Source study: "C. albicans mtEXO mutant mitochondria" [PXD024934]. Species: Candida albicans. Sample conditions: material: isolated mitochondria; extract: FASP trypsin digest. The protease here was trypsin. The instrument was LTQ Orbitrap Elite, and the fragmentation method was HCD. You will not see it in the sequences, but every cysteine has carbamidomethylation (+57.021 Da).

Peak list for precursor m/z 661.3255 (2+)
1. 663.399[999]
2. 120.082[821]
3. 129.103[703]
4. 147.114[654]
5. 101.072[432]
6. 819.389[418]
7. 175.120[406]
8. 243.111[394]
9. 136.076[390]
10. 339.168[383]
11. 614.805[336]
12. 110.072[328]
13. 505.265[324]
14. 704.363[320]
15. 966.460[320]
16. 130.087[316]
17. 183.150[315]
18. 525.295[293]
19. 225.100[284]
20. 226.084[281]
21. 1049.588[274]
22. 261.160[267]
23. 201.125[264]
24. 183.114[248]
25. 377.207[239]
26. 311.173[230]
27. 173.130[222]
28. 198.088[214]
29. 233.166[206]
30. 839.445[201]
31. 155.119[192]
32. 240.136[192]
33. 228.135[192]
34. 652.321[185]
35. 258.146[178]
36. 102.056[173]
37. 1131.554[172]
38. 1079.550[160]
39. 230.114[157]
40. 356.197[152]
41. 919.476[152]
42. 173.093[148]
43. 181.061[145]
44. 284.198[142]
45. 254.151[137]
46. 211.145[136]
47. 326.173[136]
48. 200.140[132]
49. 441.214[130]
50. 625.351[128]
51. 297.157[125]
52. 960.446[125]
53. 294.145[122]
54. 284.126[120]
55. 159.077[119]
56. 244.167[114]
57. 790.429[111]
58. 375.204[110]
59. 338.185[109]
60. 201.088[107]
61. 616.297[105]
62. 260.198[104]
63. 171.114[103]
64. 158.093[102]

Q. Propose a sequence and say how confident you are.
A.
- QNLFDAQGATEK (99%)

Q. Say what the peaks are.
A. F immonium 120.082; y1-H2O 129.103; y1 147.114; a1 101.072; y8 819.389; b2 243.111; b3-NH3 339.168; y5 505.265; y7 704.363; y9 966.460; y1-NH3 130.087; b2-H2O 225.100; b2-NH3 226.084; y3 377.207; precursor-H2O^2 652.321; y2-H2O 258.146; E immonium 102.056; y10 1079.550; GAT internal 230.114; b3 356.197; NLF internal 375.204; b3-H2O 338.185; y6-NH3 616.297

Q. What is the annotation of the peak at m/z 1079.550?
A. The peak at m/z 1079.550 comes from y10, that is, the last 10 residues (LFDAQGATEK), charge 1+.

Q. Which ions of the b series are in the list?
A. b2 and b3.

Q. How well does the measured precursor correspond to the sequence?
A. The m/z calculates to 661.3228, so the error is +4.1 ppm.

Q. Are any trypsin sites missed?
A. Count: 0.